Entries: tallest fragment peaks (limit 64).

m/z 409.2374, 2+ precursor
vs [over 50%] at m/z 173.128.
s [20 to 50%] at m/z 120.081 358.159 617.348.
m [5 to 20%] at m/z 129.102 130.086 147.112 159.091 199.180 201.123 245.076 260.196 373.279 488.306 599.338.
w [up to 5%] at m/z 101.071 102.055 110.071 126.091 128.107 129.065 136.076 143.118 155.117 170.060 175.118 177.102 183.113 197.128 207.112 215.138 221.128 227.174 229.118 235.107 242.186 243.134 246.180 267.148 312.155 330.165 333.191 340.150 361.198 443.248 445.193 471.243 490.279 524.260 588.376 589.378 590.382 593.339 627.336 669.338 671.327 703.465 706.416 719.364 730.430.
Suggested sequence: SLEDLLK
ID confidence: 80%
Close rivals: SIEDILK 20%
Measured neutral mass: 816.460 Da
Marked peaks, taking the likeliest candidate: 102.055 = immonium E | 129.102 = y1-H2O | 130.086 = y1-NH3 | 147.112 = y1 | 173.128 = a2 | 183.113 = b2-H2O | 199.180 = int LL-CO | 201.123 = b2 | 215.138 = int LE-CO | 227.174 = int LL | 229.118 = int DL | 242.186 = y2-H2O | 243.134 = int LE | 245.076 = int ED | 260.196 = y2 | 312.155 = b3-H2O | 330.165 = b3 | 340.150 = int LED-H2O | 358.159 = int LED | 373.279 = y3 | 445.193 = b4 | 471.243 = int LEDL | 488.306 = y4 | 599.338 = y5-H2O | 617.348 = y5 | 730.430 = y6

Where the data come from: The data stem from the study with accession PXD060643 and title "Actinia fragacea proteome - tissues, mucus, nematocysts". The sample analysed here came from Actinia fragacea. Conditions of this sample: material: nematocysts; extract: SDT buffer protein extract, trypsin digest. The enzyme used for digestion was trypsin. The spectra were recorded on Q Exactive HF.